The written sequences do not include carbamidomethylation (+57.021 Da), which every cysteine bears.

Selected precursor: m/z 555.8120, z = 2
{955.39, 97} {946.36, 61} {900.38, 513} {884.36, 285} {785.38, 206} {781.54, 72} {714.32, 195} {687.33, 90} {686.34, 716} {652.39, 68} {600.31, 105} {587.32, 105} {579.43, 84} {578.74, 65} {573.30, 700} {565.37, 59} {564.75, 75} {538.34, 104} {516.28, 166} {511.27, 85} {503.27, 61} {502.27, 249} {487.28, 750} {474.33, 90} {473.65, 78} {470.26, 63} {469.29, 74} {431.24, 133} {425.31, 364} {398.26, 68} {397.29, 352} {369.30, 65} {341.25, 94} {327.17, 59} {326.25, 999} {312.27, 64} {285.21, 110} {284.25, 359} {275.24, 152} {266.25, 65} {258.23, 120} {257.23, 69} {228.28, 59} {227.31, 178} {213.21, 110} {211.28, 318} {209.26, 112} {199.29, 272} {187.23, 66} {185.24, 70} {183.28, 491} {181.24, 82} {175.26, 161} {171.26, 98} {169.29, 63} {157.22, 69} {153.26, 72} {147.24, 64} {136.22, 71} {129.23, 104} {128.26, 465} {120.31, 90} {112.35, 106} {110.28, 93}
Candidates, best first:
- [+42.0106]-IAGINIPDQK: fairly high, 85%
Modified residues: acetylation on the N-terminus | Chemical formula: C49H83N13O16 | Calculated monoisotopic mass: 1109.6081 Da | Explained intensity: 28% | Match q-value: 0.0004
Fragment assignments: 147.24 (y1), 275.24 (y2), 487.28 (y4), 600.31 (y5), 714.32 (y6), 227.31 (b2), 284.25 (b3), 397.29 (b4), 511.27 (b5), 257.23 (y2-H2O), 258.23 (y2-NH3), 209.26 (b2-H2O), 266.25 (b3-H2O), 128.26 (a1), 369.30 (a4), 398.26 (b4 iso1)

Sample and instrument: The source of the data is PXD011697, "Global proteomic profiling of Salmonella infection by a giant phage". The sample material stems from Salmonella phage SPN3US. Sample conditions: material: cells; medium: M9CA medium with glucose. Proteins were cut into peptides with trypsin. The measurements were made on Orbitrap Fusion Lumos. Fragment masses are of low resolution, good to about 0.5 m/z.